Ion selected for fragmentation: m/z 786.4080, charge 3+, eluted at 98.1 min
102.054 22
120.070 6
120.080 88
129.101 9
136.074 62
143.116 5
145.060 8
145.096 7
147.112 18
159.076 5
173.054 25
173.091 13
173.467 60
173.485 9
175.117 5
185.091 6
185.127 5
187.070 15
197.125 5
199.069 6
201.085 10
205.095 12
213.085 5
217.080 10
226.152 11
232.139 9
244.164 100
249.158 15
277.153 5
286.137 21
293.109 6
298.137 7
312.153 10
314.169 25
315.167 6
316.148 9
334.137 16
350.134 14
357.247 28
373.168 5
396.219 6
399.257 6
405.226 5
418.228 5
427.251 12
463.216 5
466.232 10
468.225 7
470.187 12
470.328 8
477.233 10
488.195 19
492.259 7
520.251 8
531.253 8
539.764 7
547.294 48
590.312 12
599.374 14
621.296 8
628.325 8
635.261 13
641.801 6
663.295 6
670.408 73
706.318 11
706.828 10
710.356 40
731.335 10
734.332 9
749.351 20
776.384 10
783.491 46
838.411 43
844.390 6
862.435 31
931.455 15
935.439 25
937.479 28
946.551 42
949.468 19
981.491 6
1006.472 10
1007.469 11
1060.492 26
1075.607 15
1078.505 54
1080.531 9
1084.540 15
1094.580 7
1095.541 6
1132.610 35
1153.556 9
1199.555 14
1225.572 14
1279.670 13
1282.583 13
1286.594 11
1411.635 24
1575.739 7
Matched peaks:
| m/z | ion |
|---|---|
| 102.054 | immonium E |
| 120.080 | immonium F |
| 129.101 | y1-H2O |
| 136.074 | immonium Y |
| 147.112 | y1 |
| 159.076 | internal GE-CO |
| 173.091 | internal AE-CO |
| 185.091 | a2 |
| 185.127 | internal IA |
| 187.070 | internal GE |
| 197.125 | internal PV |
| 199.069 | internal SE-H2O |
| 201.085 | internal AE |
| 205.095 | internal FG |
| 213.085 | b2 |
| 217.080 | internal SE |
| 226.152 | y2-H2O |
| 244.164 | y2 |
| 249.158 | internal YI-CO |
| 277.153 | internal YI |
| 293.109 | internal EY |
| 312.153 | b3 |
| 314.169 | internal IAE |
| 334.137 | internal EFG |
| 350.134 | internal GEY |
| 357.247 | y3 |
| 427.251 | internal IAEI |
| 463.216 | internal GEYI |
| 466.232 | b9-H2O++ |
| 470.328 | y4 |
| 477.233 | internal LSEF |
| 520.251 | b5 |
| 539.764 | b10++ |
| 599.374 | y5 |
| 621.296 | b6 |
| 641.801 | b12++ |
| 670.408 | y6 |
| 706.318 | b13++ |
| 731.335 | b7-H2O |
| 749.351 | b7 |
| 783.491 | y7 |
| 844.390 | b15++ |
| 862.435 | b8 |
| 931.455 | b9-H2O |
| 935.439 | b17-H2O++ |
| 946.551 | y8 |
| 949.468 | b9 |
| 1060.492 | b10-H2O |
| 1075.607 | y9 |
| 1078.505 | b10 |
| 1132.610 | y10 |
| 1225.572 | b11 |
| 1279.670 | y11 |
| 1282.583 | b12 |
| 1411.635 | b13 |
Best candidate: DPVAHTQLSEFGEYIAEILPK
Probability: 0.99
Other contenders: none in contention
Error: +3.0 ppm
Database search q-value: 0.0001
Order not fixed by the main ion series: D1-P2, A4-H5

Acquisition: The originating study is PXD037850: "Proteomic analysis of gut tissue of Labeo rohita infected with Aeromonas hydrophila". Sample organism: Labeo rohita. Sample details: material: intestine tissue; treatment: vehicle (PBS injection); time: 48 hours post infection. Proteins were cut into peptides with trypsin. Recorded with HCD fragmentation (instrument: Orbitrap Fusion).